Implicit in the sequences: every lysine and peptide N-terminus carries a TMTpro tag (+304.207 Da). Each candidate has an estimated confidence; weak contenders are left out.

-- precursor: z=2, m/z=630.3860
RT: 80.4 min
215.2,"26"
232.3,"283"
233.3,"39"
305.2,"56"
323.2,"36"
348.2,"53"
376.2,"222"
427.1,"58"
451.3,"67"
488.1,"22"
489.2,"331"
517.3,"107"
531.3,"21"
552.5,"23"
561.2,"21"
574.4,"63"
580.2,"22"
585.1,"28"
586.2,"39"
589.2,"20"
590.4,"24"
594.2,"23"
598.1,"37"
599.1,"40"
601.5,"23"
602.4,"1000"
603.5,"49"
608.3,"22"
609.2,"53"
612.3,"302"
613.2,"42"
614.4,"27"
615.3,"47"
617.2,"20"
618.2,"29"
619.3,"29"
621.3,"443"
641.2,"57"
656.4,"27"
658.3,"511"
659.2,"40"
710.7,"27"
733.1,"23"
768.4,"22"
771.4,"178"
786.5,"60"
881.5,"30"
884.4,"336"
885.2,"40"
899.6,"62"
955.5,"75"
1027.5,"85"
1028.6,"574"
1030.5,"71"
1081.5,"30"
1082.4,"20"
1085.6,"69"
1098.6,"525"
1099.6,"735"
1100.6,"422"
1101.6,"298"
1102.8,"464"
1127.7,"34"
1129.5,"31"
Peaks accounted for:
y2 +GR	232.3
y5 +SLE	561.2
y6 +P	658.3
y7 +I	771.4
y8 +L	884.4
b1 +A	376.2
b2 +L	489.2
b3 +I	602.4
b5 +PS	786.5
b6 +L	899.6
b7 +E	1028.6
b8 +G	1085.6
y6-NH3	641.2
b5-H2O	768.4
b6-H2O	881.5
a1	348.2
a3	574.4
precursor-H2O 2+	621.3
b3 iso1	603.5
y6 iso1	659.2
y8 iso1	885.2
Suggested sequence: ALIPSLEGR (almost certain)
Mods: only the fixed ones
Molecular formula: C50[13C]7H99N13[15N]2O16
Mass error: +0.4 ppm
Cleavages seen: 8 of 8
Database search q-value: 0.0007
Measured neutral mass: 1258.757 Da
Residues the ladder does not order: none

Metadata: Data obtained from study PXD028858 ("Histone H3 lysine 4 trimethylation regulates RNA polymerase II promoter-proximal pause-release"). This sample is of Mus musculus origin. Conditions of this sample: strain: E14 embryonic stem cells, DPY30-mAID; material: cells; extract: immunoprecipitate; mixed conditions: vehicle (DMSO) 0 h and auxin 8 h; anti-RNA polymerase II and IgG control pull-downs. Proteins were proteolysed with trypsin. Precursors were fragmented using CID; instrument: Orbitrap Fusion Lumos. Fragment masses are of low resolution, good to about 0.5 m/z.